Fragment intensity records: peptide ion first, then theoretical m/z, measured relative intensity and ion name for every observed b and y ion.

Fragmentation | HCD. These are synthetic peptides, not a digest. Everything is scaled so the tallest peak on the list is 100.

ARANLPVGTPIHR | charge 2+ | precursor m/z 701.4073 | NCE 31
175.119 ... 100 "y1"
228.146 ... 13 "b2"
312.178 ... 10 "y2"
312.185 ... 10 "b6²⁺"
413.226 ... 9 "b4"
438.756 ... 8 "y8²⁺"
522.315 ... 17 "y4"
526.310 ... 13 "b5"
587.838 ... 4 "y11²⁺"
614.352 ... 12 "b12²⁺"
623.362 ... 9 "y5"
680.384 ... 20 "y6"
722.431 ... 7 "b7"
779.452 ... 10 "y7"
876.505 ... 84 "y8"
880.500 ... 16 "b9"
989.589 ... 13 "y9"
1103.632 ... 8 "y10"
1174.669 ... 27 "y11"
1227.696 ... 68 "b12"

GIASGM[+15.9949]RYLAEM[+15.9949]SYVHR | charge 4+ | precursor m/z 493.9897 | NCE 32
156.593 ... 4 "y2²⁺"
171.113 ... 64 "b2"
175.119 ... 49 "y1"
242.150 ... 11 "b3"
287.658 ... 6 "y4²⁺"
312.178 ... 44 "y2"
331.174 ... 6 "y5²⁺"
404.692 ... 19 "y6²⁺"
411.246 ... 60 "y3"
469.213 ... 7 "y7²⁺"
504.732 ... 5 "y8²⁺"
548.926 ... 6 "y13³⁺"
574.310 ... 54 "y4"
577.936 ... 17 "y14³⁺"
601.615 ... 15 "y15³⁺"
639.310 ... 5 "y16³⁺"
661.342 ... 100 "y5"
808.377 ... 31 "y6"
822.885 ... 13 "y13²⁺"
866.401 ... 40 "y14²⁺"
937.420 ... 13 "y7"
1008.457 ... 14 "y8"

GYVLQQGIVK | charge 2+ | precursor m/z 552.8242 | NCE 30
147.113 ... 18 "y1"
221.092 ... 71 "b2"
246.181 ... 13 "y2"
320.160 ... 55 "b3"
336.706 ... 4 "y6²⁺"
359.265 ... 2 "y3"
393.248 ... 10 "y7²⁺"
416.287 ... 15 "y4"
433.245 ... 6 "b4"
442.782 ... 9 "y8²⁺"
544.345 ... 22 "y5"
561.303 ... 1 "b5"
672.404 ... 58 "y6"
746.383 ... 2 "b7"
785.488 ... 100 "y7"
859.467 ... 1 "b8"
884.556 ... 37 "y8"